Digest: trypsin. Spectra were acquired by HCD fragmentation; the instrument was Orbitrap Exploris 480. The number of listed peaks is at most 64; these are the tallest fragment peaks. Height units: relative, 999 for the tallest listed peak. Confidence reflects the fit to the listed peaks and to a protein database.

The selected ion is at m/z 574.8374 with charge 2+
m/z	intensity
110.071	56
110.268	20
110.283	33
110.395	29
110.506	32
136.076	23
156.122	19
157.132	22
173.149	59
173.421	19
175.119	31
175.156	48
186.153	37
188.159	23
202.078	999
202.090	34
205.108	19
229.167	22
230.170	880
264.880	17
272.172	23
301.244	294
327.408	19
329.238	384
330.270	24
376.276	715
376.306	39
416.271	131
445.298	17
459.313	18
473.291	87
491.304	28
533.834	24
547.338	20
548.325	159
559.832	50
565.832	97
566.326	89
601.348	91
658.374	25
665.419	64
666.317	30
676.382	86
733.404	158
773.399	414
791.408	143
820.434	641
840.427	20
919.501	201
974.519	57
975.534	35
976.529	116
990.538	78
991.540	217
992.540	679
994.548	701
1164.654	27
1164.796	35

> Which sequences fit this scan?
(+229.16)-VSGQGDK(+229.16) [almost certain, 99%]

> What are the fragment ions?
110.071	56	unknown
110.268	20	unknown
110.283	33	unknown
110.395	29	unknown
110.506	32	unknown
136.076	23	unknown
156.122	19	unknown
157.132	22	unknown
173.149	59	unknown
173.421	19	unknown
175.119	31	unknown
175.156	48	unknown
186.153	37	unknown
188.159	23	unknown
202.078	999	unknown
202.090	34	unknown
205.108	19	unknown
229.167	22	unknown
230.170	880	tag ion
264.880	17	unknown
272.172	23	unknown
301.244	294	a1
327.408	19	unknown
329.238	384	b1
330.270	24	unknown
376.276	715	y1
376.306	39	unknown
416.271	131	b2
445.298	17	a3
459.313	18	unknown
473.291	87	b3
491.304	28	y2
533.834	24	unknown
547.338	20	unknown
548.325	159	y3
559.832	50	unknown
565.832	97	precursor-H2O++
566.326	89	precursor-NH3++
601.348	91	b4
658.374	25	b5
665.419	64	unknown
666.317	30	unknown
676.382	86	y4
733.404	158	y5
773.399	414	b6
791.408	143	unknown
820.434	641	y6
840.427	20	unknown
919.501	201	unknown
974.519	57	unknown
975.534	35	unknown
976.529	116	unknown
990.538	78	unknown
991.540	217	unknown
992.540	679	unknown
994.548	701	unknown
1164.654	27	unknown
1164.796	35	unknown

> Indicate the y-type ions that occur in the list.
y1, y2, y3, y4, y5 and y6.

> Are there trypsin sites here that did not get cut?
Zero missed sites.

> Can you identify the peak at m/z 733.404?
The peak at m/z 733.404 is the ion y5, which here means the last 5 residues (GQGDK), charge 1+.

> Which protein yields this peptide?
succinate dehydrogenase (EU348_04610, A0A411DJG2, Chryseobacterium indologenes), residues 543 to 549.